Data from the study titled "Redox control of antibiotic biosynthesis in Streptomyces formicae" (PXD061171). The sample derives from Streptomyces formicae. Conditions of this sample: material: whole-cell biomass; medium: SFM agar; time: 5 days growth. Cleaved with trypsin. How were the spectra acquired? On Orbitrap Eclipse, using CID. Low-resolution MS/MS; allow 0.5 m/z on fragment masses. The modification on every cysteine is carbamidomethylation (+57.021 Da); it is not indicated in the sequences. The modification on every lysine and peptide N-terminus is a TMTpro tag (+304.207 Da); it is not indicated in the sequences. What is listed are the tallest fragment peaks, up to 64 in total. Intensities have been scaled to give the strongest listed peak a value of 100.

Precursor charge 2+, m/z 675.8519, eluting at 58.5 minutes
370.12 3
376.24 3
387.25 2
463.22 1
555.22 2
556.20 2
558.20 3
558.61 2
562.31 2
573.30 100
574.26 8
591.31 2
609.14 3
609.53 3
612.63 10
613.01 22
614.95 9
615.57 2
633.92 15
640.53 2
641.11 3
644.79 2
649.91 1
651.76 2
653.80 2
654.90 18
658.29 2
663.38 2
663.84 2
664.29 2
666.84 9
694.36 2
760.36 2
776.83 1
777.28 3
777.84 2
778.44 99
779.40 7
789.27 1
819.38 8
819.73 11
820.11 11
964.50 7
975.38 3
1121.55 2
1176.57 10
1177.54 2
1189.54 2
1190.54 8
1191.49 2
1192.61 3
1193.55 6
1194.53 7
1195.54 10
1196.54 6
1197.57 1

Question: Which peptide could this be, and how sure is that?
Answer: {"ASVTDWPDR": "secure, 99%"}

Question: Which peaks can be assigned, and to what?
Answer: 573.30 [y4]; 975.38 [y8]; 376.24 [b1]; 663.38 [b4]; 778.44 [b5]; 964.50 [b6]; 1176.57 [b8]; 370.12 [y3-NH3]; 666.84 [precursor-H2O^2+]; 574.26 [y4 13C]; 779.40 [b5 13C]; 1177.54 [b8 13C]